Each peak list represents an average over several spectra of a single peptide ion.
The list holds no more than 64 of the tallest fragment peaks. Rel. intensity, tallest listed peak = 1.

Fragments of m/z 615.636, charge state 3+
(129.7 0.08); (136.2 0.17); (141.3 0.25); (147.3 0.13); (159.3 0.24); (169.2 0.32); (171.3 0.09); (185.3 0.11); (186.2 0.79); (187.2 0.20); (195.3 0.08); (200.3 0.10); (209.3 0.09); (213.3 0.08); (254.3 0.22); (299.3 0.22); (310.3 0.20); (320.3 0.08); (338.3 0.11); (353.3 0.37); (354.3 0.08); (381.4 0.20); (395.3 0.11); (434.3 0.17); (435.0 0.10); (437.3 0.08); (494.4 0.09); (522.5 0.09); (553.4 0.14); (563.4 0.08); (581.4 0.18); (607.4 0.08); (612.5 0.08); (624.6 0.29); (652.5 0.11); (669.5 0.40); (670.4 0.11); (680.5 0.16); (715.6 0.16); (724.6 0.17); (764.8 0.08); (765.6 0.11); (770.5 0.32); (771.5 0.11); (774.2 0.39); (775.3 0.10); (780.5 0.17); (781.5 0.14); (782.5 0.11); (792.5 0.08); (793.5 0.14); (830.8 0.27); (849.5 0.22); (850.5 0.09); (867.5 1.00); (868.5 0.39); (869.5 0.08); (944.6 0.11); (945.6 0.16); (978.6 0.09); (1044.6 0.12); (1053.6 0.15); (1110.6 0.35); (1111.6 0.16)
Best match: ANLVEAHGWPTGGSSAYK, 0.99
Modified residues: none
Explained intensity: 64%
Bond coverage: 13 of 17
Fragment annotation: 867.5 is y9, 186.2 is b2, 669.5 is y7, 774.2 is y15^2, 868.5 is y9 iso1, 1110.6 is y11, 169.2 is b2-17, 770.5 is y8, 624.6 is y12^2, 830.8 is y16^2, 159.3 is immonium W, 299.3 is b3, 381.4 is y3, 310.3 is y2, 581.4 is b6-17, 136.2 is immonium Y, 724.6 is y14^2, 434.3 is y9^2, 680.5 is b14-18^2, 1111.6 is y11 iso1, 715.6 is y14-18^2, 1053.6 is y10, 147.3 is y1, 652.5 is y7-17, 771.5 is y8 iso1, 670.4 is y7 iso1, 978.6 is b9, 612.5 is y6, 792.5 is b8, 764.8 is y15-18^2

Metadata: organism=Zea mays. Fragmentation: HCD. Low-resolution MS/MS; allow 0.5 m/z on fragment masses.